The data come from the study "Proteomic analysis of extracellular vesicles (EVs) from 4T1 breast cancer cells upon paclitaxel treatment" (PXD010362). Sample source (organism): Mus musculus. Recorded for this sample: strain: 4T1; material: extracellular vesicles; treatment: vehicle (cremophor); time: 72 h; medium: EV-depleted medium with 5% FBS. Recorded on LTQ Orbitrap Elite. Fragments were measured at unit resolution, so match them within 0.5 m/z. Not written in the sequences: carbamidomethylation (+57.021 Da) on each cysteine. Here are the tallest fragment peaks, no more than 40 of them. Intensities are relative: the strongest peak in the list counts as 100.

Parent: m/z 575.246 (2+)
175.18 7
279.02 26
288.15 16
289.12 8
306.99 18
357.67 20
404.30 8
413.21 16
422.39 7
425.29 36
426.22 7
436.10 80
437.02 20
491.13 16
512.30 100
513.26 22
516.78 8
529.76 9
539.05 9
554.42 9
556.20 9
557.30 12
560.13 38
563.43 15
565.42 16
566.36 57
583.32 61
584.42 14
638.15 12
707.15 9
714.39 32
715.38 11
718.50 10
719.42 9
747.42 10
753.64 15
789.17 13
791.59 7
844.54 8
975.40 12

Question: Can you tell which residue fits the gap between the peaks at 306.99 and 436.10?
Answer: A gap of 129.11 fits glutamate (E), residue mass 129.04.

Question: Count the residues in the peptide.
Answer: Residues: 9.

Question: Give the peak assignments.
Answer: y(1) +R at 175.18, y(2) +L at 288.15, y(3) +H at 425.29, y(4) +S at 512.30, y(5) +A at 583.32, y(6) +M at 714.39, y(6)^2 at 357.67, y(7)^2 +E at 422.39, b(2) +[Ammonia-loss]-CY at 306.99, b(3) +E at 436.10, b(5) +MA at 638.15, b(8) +SHL at 975.40, y(7)-H2O^2 at 413.21, b(6)-H2O at 707.15, a(2) at 279.02, prec-H2O^2 at 566.36, y(3) M+1 at 426.22, b(3) M+1 at 437.02, y(4) M+1 at 513.26, y(5) M+1 at 584.42, y(6) M+1 at 715.38

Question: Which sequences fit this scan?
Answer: [Ammonia-loss]-CYEMASHLR
Reliability: 99%

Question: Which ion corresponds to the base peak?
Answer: m/z 512.30, ion y(4), the last 4 residues (SHLR), charge 1+.

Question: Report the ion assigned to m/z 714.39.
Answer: m/z 714.39 = y(6); the last 6 residues (MASHLR), charge 1+.